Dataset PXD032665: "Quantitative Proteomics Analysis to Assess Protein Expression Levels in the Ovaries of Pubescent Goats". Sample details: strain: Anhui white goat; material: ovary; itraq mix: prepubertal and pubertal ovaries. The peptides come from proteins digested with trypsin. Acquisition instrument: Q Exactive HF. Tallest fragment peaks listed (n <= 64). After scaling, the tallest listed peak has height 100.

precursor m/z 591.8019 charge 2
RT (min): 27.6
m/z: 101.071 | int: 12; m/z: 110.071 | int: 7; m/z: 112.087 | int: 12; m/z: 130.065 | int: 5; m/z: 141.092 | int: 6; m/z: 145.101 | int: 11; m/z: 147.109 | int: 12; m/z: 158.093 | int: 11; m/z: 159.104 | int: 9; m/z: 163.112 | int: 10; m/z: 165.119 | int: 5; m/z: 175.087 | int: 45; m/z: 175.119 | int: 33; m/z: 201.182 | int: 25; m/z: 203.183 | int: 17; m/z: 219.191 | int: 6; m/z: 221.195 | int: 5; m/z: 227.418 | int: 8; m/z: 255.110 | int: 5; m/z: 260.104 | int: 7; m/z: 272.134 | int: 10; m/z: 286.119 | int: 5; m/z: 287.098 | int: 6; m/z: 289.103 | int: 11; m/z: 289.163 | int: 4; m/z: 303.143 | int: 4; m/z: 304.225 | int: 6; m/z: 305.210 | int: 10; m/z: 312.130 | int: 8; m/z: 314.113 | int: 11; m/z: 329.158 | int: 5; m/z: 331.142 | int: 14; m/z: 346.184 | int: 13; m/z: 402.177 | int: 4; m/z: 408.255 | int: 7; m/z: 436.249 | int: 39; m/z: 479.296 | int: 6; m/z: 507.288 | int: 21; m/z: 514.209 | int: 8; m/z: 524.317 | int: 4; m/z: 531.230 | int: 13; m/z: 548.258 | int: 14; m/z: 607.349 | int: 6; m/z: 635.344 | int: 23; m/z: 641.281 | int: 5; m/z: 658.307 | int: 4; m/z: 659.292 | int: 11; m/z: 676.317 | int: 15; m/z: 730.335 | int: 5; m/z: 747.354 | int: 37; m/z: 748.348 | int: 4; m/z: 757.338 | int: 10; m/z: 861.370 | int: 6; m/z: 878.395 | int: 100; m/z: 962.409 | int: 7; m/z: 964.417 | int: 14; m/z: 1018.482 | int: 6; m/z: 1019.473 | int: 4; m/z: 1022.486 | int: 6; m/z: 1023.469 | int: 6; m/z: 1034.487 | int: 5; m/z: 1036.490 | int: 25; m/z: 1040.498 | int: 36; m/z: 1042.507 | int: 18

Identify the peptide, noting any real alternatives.
#1 (+304.21)-MAQW(+15.99)GNR (high)

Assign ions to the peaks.
Imm-Q (101.071), Imm-R-17 (112.087), y1-17 (158.093), y1 (175.119), y2-17 (272.134), y2 (289.163), y3-17 (329.158), y3 (346.184), internal-AQW(+15.99) (402.177), a1 (408.255), b1 (436.249), a2 (479.296), b2 (507.288), y4-17 (531.230), y4 (548.258), a3 (607.349), b3 (635.344), y5-17 (659.292), y5 (676.317), y6 (747.354)

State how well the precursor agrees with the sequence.
From the calculated m/z, 591.8032, an error of -2.2 ppm follows.

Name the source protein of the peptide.
Glutathione S-transferase (GSTM3, A0A452E0A1), residues 223 to 229.

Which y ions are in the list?
y1, y2, y3, y4, y5 and y6.